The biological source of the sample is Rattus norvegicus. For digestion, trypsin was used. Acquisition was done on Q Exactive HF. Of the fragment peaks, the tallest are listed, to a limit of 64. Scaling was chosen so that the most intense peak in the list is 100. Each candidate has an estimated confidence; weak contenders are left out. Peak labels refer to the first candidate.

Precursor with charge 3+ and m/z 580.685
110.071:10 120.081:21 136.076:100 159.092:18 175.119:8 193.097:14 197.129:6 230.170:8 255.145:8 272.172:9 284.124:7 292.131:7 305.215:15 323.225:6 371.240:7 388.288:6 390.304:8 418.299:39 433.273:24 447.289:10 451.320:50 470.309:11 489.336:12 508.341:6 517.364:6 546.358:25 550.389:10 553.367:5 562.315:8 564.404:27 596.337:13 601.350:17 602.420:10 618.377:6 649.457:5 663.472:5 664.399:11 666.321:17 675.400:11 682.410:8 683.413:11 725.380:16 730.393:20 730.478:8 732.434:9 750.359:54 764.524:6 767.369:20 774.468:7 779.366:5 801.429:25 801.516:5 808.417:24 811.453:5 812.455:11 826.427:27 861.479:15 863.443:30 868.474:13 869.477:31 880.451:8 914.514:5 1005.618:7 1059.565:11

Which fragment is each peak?
intact tag at 305.215; b1 at 433.273; y1 at 451.320; y7++ at 553.367; y2 at 564.404; y3 at 663.472; b4 at 750.359; y4 at 764.524; b5 at 863.443; b7-H2O at 1059.565

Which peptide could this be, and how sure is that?
(tmtpro)-QSDDILTVLK(tmtpro)
Estimated confidence: 99%
Also possible: -